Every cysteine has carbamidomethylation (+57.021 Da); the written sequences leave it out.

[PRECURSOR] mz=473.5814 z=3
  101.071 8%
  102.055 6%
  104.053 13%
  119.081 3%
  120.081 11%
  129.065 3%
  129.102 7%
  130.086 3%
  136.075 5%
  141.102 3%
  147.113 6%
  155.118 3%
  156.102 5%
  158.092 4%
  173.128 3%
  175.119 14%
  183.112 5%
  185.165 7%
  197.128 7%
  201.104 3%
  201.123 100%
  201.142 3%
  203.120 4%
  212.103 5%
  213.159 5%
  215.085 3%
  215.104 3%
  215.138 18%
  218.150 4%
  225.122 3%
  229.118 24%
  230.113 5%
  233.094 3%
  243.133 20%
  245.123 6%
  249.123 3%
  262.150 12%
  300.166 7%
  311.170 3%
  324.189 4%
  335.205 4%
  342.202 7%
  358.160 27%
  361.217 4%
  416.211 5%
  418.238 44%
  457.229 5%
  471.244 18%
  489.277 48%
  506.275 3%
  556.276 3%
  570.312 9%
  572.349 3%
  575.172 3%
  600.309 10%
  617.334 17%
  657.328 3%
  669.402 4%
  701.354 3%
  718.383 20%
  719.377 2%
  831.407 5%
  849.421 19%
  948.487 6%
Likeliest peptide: DIELVMTQAGVSR
P(correct): 0.99
Modifications: none | Molecular formula: C59H103N17O21S | Error: -0.8 ppm | Share of listed intensity explained: 82% | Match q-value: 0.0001 | Source protein: NAC-A/B domain-containing protein (AXG93_1406s1270, A0A176W222) | Species: Marchantia polymorpha
Peak annotations: [(101.071, "Imm-Q"), (102.055, "Imm-E"), (104.053, "Imm-M"), (129.065, "internal-AG"), (158.092, "y1-NH3"), (175.119, "y1"), (185.165, "internal-LV-CO"), (201.123, "a2"), (212.103, "internal-TQ-H2O"), (213.159, "internal-LV"), (215.085, "internal-MT-H2O"), (215.138, "internal-IE-CO"), (225.122, "internal-IE-H2O"), (229.118, "b2"), (230.113, "internal-TQ"), (233.094, "internal-MT"), (243.133, "internal-IE"), (245.123, "y2-NH3"), (262.150, "y2"), (300.166, "y6-H2O++"), (324.189, "internal-ELV-H2O"), (342.202, "internal-ELV"), (358.160, "b3"), (361.217, "y3"), (416.211, "y8-H2O++"), (418.238, "y4"), (471.244, "b4"), (489.277, "y5"), (570.312, "b5"), (600.309, "y6-NH3"), (617.334, "y6"), (701.354, "b6"), (718.383, "y7"), (831.407, "y8-H2O"), (849.421, "y8"), (948.487, "y9")]

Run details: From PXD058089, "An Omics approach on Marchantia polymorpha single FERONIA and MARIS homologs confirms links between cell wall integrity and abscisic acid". The sample was sourced from Marchantia polymorpha. Recorded for this sample: run type: fraction series; material: thallus with rhizoids; pooled conditions: Tak-1, Tak-2, Mpfer-1, Mpmri-1; extract: strong cation exchange fractionation; fraction: SCX fraction 5. Peptides were produced with trypsin as the protease. Fragmentation by HCD; spectra measured on Q Exactive Plus.